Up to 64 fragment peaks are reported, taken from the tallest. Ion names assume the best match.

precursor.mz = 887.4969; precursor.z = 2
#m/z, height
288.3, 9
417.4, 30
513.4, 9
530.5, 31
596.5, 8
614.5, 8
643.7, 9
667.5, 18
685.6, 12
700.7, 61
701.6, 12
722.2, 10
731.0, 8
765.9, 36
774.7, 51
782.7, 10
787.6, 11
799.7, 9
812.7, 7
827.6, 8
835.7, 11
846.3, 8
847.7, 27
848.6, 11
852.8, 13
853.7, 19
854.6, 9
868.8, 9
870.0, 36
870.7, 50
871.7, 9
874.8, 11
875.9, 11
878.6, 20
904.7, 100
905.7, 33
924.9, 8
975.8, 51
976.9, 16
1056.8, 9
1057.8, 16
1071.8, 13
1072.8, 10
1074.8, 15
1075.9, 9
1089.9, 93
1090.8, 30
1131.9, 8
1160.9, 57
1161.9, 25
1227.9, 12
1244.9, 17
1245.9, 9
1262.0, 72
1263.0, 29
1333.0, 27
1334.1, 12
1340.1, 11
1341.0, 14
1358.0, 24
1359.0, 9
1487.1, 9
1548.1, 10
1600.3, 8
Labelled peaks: [(288.3, "y(2)"), (417.4, "y(3)"), (513.4, "b(5)"), (530.5, "y(4)"), (596.5, "b(6)-H2O"), (614.5, "b(6)"), (643.7, "y(5)"), (667.5, "b(7)-H2O"), (685.6, "b(7)"), (700.7, "y(6)"), (701.6, "y(6) isotope"), (731.0, "y(14)^2+"), (765.9, "y(15)-H2O^2+"), (774.7, "y(15)^2+"), (782.7, "b(8)-NH3"), (799.7, "b(8)"), (847.7, "y(7)"), (848.6, "y(7) isotope"), (852.8, "b(9)-H2O"), (853.7, "b(9)-NH3"), (854.6, "b(9)-NH3 isotope"), (870.7, "b(9)"), (871.7, "b(9) isotope"), (878.6, "parent-H2O^2+"), (904.7, "y(8)"), (905.7, "y(8) isotope"), (975.8, "y(9)"), (976.9, "y(9) isotope"), (1056.8, "b(11)-H2O"), (1057.8, "b(11)-NH3"), (1071.8, "y(10)-H2O"), (1074.8, "b(11)"), (1075.9, "b(11) isotope"), (1089.9, "y(10)"), (1090.8, "y(10) isotope"), (1131.9, "b(12)"), (1160.9, "y(11)"), (1161.9, "y(11) isotope"), (1227.9, "b(13)-NH3"), (1244.9, "b(13)"), (1245.9, "b(13) isotope"), (1262.0, "y(12)"), (1263.0, "y(12) isotope"), (1333.0, "y(13)"), (1334.1, "y(13) isotope"), (1341.0, "b(14)-NH3"), (1358.0, "b(14)"), (1359.0, "b(14) isotope"), (1487.1, "b(15)"), (1548.1, "y(15)")]
Peptide candidates:
#1 LISQATANAGFGLIELR (99%)
Chemical formula: C79H132N22O24
Theoretical neutral mass: 1772.9785 Da
Precursor mass error: +0.4 ppm
Cleavages seen: 14 of 16
Source protein: Prohibitin (SELMODRAFT_144735, D8QQF5)
Taxon: Selaginella moellendorffii
Neutral mass: 1772.979 Da
Order not shown by the fragments: L16-R17

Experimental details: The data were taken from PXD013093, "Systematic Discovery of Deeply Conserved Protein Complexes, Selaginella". Organism: Selaginella moellendorffii. Sample details: run type: fraction series; material: green tissue; extract: native protein extract, size exclusion chromatography; fraction: SEC fraction 04. The digestion used trypsin. Data were collected on Orbitrap Fusion Lumos. MS2 resolution: low (0.5 m/z tolerance).